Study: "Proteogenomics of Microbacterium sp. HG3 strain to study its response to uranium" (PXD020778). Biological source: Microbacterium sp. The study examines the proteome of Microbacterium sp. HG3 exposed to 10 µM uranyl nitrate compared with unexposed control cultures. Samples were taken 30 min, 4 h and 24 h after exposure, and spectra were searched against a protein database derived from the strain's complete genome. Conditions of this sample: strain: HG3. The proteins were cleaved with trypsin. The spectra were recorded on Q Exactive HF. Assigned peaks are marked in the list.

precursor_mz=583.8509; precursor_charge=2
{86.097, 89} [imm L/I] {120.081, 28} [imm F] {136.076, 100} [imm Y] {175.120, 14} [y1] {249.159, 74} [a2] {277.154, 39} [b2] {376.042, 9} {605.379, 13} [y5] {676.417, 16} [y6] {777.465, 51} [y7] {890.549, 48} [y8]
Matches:
1. YLLTAALVFR (confidence 99%)
Mods: none
Error: +1.1 ppm
Intensity explained: 98%
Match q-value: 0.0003